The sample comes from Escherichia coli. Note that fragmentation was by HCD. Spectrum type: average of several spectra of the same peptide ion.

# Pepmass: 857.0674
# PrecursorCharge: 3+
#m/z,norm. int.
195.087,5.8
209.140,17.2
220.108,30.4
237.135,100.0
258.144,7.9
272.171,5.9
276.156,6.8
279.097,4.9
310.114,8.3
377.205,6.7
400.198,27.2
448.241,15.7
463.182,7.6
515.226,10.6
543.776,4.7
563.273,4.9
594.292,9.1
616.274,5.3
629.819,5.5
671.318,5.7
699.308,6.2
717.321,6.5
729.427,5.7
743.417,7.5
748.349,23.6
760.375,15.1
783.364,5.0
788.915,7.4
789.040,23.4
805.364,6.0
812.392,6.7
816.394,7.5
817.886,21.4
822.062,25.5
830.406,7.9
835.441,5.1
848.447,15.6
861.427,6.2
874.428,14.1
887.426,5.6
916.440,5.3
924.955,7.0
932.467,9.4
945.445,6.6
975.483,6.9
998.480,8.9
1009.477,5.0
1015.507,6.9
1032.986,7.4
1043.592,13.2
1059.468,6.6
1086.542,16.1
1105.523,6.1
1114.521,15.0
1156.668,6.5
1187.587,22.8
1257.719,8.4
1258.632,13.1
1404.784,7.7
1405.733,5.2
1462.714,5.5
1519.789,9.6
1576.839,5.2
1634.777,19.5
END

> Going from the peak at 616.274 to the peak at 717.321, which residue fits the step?
gap=101.047; residue=threonine (T); residue mass=101.048

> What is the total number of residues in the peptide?
The peptide is 24 residues long.

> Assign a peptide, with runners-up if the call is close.
VHYDTTLNGGFAT(ac)AM(ox)ALNADATEK, almost certain

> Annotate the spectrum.
276.156 y2
377.205 y3
448.241 y4
563.273 y5
748.349 y7
861.427 y8
932.467 y9
237.135 b2
400.198 b3
515.226 b4
616.274 b5
717.321 b6
830.406 b7
258.144 y2-H2O
1015.507 y10-CH4SO
1086.542 y11-CH4SO
699.308 b6-H2O
812.392 b7-H2O
209.140 a2
279.097 internal YD

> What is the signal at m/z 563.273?
What appears at m/z 563.273 is y5, namely the last 5 residues (DATEK), charge 1+.

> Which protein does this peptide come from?
Carbamoyl phosphate synthase large chain (carB, P00968), residues 1038 to 1061.

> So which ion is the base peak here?
You are looking at b2 at m/z 237.135, which corresponds to the first 2 residues (VH), charge 1+.

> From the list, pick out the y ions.
y2, y3, y4, y5, y7, y8 and y9.